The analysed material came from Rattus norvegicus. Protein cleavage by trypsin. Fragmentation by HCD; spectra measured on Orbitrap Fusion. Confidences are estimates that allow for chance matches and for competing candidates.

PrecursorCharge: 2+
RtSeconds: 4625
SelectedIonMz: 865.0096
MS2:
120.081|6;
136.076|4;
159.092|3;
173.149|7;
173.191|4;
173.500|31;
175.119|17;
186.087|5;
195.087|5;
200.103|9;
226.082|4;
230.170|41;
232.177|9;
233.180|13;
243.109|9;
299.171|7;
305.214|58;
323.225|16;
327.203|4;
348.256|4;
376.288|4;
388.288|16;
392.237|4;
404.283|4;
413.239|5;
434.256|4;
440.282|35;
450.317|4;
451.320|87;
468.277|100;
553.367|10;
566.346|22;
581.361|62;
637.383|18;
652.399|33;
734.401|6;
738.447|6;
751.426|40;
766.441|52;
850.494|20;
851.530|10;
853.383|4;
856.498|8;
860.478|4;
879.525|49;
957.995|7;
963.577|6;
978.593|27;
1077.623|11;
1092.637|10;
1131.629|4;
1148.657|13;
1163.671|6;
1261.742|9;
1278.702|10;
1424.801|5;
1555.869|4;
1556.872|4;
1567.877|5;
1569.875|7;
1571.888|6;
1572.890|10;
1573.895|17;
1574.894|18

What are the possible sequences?
(tmtpro)-YIANLVNADK(tmtpro) - 99%

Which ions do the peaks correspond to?
Y immonium (136.076) | int AN (186.087) | int IAN (299.171) | whole tag (305.214) | int NLV (327.203) | a1 (440.282) | y1 (451.320) | b1 (468.277) | a2 (553.367) | y2 (566.346) | b2 (581.361) | y3 (637.383) | b3 (652.399) | y4-NH3 (734.401) | a4 (738.447) | y4 (751.426) | b4 (766.441) | y5 (850.494) | a5 (851.530) | parent-NH3++ (856.498) | b5 (879.525) | y6 (963.577) | b6 (978.593) | y7 (1077.623) | b7 (1092.637) | y8-NH3 (1131.629) | y8 (1148.657) | b8 (1163.671) | y9 (1261.742) | b9 (1278.702)

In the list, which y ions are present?
y1, y2, y3, y4, y5, y6, y7, y8 and y9.